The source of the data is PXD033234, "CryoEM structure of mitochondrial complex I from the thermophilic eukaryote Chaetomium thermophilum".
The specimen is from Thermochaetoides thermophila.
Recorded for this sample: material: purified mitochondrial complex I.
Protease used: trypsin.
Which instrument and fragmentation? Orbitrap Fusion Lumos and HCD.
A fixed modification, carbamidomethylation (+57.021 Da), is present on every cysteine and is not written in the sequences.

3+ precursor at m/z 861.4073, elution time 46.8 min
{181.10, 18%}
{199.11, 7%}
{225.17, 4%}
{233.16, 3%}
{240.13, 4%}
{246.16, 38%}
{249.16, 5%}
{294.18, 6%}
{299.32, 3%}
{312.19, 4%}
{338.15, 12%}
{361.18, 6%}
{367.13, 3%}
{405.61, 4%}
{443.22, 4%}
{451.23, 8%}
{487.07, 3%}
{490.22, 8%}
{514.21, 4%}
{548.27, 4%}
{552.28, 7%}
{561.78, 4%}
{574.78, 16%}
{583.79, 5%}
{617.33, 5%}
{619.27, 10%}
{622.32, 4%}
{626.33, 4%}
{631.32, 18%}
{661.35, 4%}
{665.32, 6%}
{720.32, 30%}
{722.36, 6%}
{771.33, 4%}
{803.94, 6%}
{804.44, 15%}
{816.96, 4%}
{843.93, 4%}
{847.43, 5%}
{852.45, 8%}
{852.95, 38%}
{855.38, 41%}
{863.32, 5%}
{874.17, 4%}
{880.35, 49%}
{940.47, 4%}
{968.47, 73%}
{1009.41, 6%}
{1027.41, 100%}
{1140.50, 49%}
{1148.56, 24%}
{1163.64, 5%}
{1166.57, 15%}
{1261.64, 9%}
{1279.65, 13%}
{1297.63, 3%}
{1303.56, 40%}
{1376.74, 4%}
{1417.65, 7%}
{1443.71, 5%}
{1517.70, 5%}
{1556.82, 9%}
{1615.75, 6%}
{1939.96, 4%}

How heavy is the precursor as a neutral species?
That works out to 2581.200 Da: (m/z − 1.00728) × 3.

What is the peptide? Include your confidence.
AEHLTTSDLPTLYLFCTEEDAR, 99%

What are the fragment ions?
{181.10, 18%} [y3++]
{199.11, 7%} [int(PT)]
{225.17, 4%} [unknown]
{233.16, 3%} [unknown]
{240.13, 4%} [unknown]
{246.16, 38%} [y2]
{249.16, 5%} [unknown]
{294.18, 6%} [int(LPT-H2O)]
{299.32, 3%} [unknown]
{312.19, 4%} [int(LPT)]
{338.15, 12%} [b3]
{361.18, 6%} [y3]
{367.13, 3%} [unknown]
{405.61, 4%} [unknown]
{443.22, 4%} [unknown]
{451.23, 8%} [b4]
{487.07, 3%} [unknown]
{490.22, 8%} [y4]
{514.21, 4%} [y8++]
{548.27, 4%} [unknown]
{552.28, 7%} [b5]
{561.78, 4%} [unknown]
{574.78, 16%} [b11-H2O++]
{583.79, 5%} [b11++]
{617.33, 5%} [unknown]
{619.27, 10%} [y5]
{622.32, 4%} [unknown]
{626.33, 4%} [unknown]
{631.32, 18%} [b12-H2O++]
{661.35, 4%} [unknown]
{665.32, 6%} [unknown]
{720.32, 30%} [y6]
{722.36, 6%} [unknown]
{771.33, 4%} [unknown]
{803.94, 6%} [unknown]
{804.44, 15%} [unknown]
{816.96, 4%} [unknown]
{843.93, 4%} [unknown]
{847.43, 5%} [unknown]
{852.45, 8%} [unknown]
{852.95, 38%} [unknown]
{855.38, 41%} [b8]
{863.32, 5%} [y7-NH3]
{874.17, 4%} [unknown]
{880.35, 49%} [y7]
{940.47, 4%} [a9]
{968.47, 73%} [b9]
{1009.41, 6%} [y8-H2O]
{1027.41, 100%} [y8]
{1140.50, 49%} [y9]
{1148.56, 24%} [b11-H2O]
{1163.64, 5%} [unknown]
{1166.57, 15%} [b11]
{1261.64, 9%} [b12-H2O]
{1279.65, 13%} [b12]
{1297.63, 3%} [unknown]
{1303.56, 40%} [y10]
{1376.74, 4%} [unknown]
{1417.65, 7%} [unknown]
{1443.71, 5%} [unknown]
{1517.70, 5%} [y12]
{1556.82, 9%} [unknown]
{1615.75, 6%} [unknown]
{1939.96, 4%} [unknown]

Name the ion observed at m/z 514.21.
m/z 514.21 = y8++; the last 8 residues (FCTEEDAR), charge 2+.

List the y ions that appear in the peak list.
y2, y3, y4, y5, y6, y7, y8, y9, y10 and y12.